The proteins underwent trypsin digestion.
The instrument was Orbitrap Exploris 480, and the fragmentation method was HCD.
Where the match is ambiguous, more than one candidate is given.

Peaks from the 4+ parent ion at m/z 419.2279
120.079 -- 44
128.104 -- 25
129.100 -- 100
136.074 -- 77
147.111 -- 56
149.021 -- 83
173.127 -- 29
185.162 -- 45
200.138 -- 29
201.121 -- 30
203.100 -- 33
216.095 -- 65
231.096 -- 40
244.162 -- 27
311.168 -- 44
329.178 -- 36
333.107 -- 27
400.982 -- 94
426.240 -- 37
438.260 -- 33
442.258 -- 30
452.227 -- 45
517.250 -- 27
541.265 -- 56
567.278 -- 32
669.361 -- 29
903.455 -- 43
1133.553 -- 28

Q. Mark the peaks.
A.
147.111	y1 +K
426.240	y4 +AHA
541.265	y5 +D
669.361	y6 +K
903.455	y8 +AY
452.227	y8^2
1133.553	y10 +TE
567.278	y10^2
201.121	b2 +LS
329.178	b3 +Q
442.258	b4 +L
129.100	y1-H2O
200.138	y2-H2O
311.168	b3-H2O
173.127	a2
203.100	int. TE-CO
216.095	int. SQ
231.096	int. TE
136.074	imm. Y

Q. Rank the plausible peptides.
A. LSQLVTEAYKDAHAK, 0.99

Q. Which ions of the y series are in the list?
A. y1, y4, y5, y6, y8 and y10.

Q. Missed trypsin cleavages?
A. 1 altogether: after K10.